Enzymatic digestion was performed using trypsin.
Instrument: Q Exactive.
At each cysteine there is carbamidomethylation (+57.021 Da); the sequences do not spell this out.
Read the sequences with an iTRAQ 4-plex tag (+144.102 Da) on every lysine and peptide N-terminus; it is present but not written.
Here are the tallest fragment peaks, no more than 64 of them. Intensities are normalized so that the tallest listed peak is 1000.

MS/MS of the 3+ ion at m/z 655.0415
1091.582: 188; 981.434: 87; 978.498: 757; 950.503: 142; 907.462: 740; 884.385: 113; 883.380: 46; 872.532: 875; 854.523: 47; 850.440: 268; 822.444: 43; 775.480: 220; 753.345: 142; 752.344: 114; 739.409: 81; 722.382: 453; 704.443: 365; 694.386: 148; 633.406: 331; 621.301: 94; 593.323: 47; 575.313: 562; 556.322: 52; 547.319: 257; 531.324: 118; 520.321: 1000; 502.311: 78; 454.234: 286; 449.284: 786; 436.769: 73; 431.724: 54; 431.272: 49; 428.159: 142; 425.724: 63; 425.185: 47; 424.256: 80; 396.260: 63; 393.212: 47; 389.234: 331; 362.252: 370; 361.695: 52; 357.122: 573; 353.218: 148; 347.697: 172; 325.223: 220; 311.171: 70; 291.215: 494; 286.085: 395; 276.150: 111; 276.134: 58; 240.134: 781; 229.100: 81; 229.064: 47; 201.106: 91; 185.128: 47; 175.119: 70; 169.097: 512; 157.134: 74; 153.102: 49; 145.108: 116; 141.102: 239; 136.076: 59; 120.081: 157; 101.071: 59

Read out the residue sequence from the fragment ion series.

The 3+ precursor at m/z 655.0415 corresponds to a neutral mass of 1962.103 Da.

y ladder, read from the C-terminal end, beginning with water plus a proton (19.018):
y1 291.215: +272.197 = K(+144.10)
y2 362.252: +71.037 = A
y3 449.284: +87.032 = S
y4 520.321: +71.037 = A
y5 633.406: +113.085 = L/I
y6 704.443: +71.037 = A
y7 775.480: +71.037 = A
y8 872.532: +97.052 = P
From the final y ion to the full peptide (MH+): 1090.58 = a stretch of undetermined residues

For the b series, read from the N-terminus and start from a proton (1.007):
b1 276.150: +275.143 = M with the terminal +144.10
b2 389.234: +113.084 = L/I
b3 575.313: +186.079 = W
b4 722.382: +147.069 = F
b5 850.440: +128.058 = Q
b6 907.462: +57.022 = G
b7 978.498: +71.036 = A
b8 1091.582: +113.084 = L/I

We match the spectrum to MLWFQGAIPAAIASAK, calculated mass 1962.100 Da. The ladders do not distinguish L from I.

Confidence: 0.99
Annotation: imm. Q (101.071), imm. F (120.081), PA-28 internal (141.102), whole tag (145.108), AI-28 internal (157.134), PA internal (169.097), AI internal (185.128), PAA internal (240.134), FQ internal (276.134), b1 (276.150), y1 (291.215), AIPA internal (353.218), y2 (362.252), b2 (389.234), PAAIA internal (424.256), y3-18 (431.272), y8^2 (436.769), y3 (449.284), y4-18 (502.311), y4 (520.321), a3 (547.319), b3 (575.313), y5 (633.406), a4 (694.386), y6 (704.443), b4 (722.382), y7 (775.480), a5 (822.444), b5 (850.440), y8-18 (854.523), y8 (872.532), b6 (907.462), a7 (950.503), b7 (978.498), b8 (1091.582)